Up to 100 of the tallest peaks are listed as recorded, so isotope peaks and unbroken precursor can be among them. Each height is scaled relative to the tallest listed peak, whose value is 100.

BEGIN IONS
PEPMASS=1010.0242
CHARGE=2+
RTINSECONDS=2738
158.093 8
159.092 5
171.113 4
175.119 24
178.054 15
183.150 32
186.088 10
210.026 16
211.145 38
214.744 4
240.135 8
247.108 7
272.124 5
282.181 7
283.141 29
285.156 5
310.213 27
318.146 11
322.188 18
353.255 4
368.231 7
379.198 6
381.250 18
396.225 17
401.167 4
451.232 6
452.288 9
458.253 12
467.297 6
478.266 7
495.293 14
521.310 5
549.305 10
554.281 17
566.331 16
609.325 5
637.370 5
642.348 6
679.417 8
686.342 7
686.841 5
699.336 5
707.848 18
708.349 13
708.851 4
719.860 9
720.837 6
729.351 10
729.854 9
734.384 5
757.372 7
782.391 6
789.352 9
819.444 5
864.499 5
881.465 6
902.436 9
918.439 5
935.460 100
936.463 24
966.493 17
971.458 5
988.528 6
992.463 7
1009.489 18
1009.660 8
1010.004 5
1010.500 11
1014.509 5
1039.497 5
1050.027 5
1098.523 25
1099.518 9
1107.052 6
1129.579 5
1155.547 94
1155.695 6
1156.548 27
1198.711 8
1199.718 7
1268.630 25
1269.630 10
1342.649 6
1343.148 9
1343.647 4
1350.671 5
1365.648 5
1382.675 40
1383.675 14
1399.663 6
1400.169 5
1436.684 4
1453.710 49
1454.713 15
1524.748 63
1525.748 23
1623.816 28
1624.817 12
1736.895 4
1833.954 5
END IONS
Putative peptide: NAPIVAANLGYPSSNVEFR [0.99]
Modifications: none
Chemical formula: C90H139N25O28
Precursor mass error: +5.8 ppm
Matched intensity: 70%
Bond coverage: 13 of 18
Protein's organism: Candidatus Nitrospira
Interpreted peaks:
935.460  y8
1155.547  y10
1524.748  y14
1453.710  y13
1382.675  y12
211.145  int. PI
183.150  int. PI-28
283.141  b3
1623.816  y15
1156.548  y10 M+1
310.213  int. PIV
1268.630  y11
1098.523  y9
936.463  y8 M+1
175.119  y1
1525.748  y14 M+1
381.250  int. APIV
322.188  y2
396.225  b4
566.331  b6
1454.713  y13 M+1
1383.675  y12 M+1
495.293  b5
1624.817  y15 M+1
318.146  int. GYP
549.305  b6-17
186.088  b2
1269.630  y11 M+1
1099.518  y9 M+1
452.288  int. PIVAA
158.093  a2
368.231  a4
478.266  b5-17
282.181  int. API
379.198  b4-17
467.297  a5
451.232  y3
864.499  b9
1365.648  y12-17
637.370  b7
1833.954  y17
918.439  y8-17
285.156  int. NLG
734.384  b8-17
272.124  int. PSS
1436.684  y13-17
171.113  int. VA
1736.895  y16

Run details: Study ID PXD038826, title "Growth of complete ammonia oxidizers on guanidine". Source species: Candidatus Nitrospira inopinata. Digest: trypsin. How were the spectra acquired? On Q Exactive HF, using HCD.